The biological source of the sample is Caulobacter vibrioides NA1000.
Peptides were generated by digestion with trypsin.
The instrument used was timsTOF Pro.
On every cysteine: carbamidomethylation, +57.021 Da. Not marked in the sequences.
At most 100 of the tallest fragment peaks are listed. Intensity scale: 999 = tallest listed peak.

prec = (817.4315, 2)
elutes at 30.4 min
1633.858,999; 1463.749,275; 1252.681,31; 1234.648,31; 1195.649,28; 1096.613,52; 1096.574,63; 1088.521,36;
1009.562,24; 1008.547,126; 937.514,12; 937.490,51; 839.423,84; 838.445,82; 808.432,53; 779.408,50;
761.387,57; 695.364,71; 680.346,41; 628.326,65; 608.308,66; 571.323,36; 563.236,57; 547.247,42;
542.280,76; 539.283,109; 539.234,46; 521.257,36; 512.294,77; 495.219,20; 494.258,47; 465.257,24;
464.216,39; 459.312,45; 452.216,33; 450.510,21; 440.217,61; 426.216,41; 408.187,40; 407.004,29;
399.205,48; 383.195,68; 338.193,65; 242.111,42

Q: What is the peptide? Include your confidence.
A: LGPDGVSAVSYEVGKR [firm]

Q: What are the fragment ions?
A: {"prec": 1633.858, "y14": 1463.749, "y9": 1008.547, "b6": 539.283, "y7": 838.445, "b4": 383.195, "b7-H2O": 608.308, "b5": 440.217, "prec-H2O^2": 808.432, "y4": 459.312, "y5-NH3": 571.323, "y12-NH3": 1234.648, "y8": 937.514}

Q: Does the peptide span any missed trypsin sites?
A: 1, on the C-terminal side of K15.